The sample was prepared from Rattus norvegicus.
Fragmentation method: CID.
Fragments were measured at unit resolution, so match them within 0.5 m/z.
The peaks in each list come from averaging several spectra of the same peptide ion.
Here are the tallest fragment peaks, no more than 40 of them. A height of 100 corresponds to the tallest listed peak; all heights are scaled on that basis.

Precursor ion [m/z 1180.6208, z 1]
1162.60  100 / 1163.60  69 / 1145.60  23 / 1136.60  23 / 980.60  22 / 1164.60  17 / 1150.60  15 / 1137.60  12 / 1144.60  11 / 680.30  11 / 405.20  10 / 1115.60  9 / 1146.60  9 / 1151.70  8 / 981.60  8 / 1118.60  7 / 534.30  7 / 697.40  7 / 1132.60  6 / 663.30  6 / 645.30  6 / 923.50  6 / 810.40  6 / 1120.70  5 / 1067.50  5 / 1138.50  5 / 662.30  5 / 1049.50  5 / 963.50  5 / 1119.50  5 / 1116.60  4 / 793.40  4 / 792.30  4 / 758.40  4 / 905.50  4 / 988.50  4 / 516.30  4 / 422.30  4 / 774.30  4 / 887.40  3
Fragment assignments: y(3) +ETR 405.20 | y(6) +IYE 810.40 | y(7) +L 923.50 | y(8) +G 980.60 | y(5)-NH3 680.30 | b(7)-H2O 758.40 | b(9)-H2O 988.50 | precursor-H2O 1162.60 | y(8) iso1 981.60
Rank 1: ISGLIYEETR
Match confidence: 0.99
Elemental formula: C52H85N13O18 | Matched intensity: 36% | Bond coverage: 4 of 9 | Order not fixed by the main ion series: I1-S2, I5-E7, E8-R10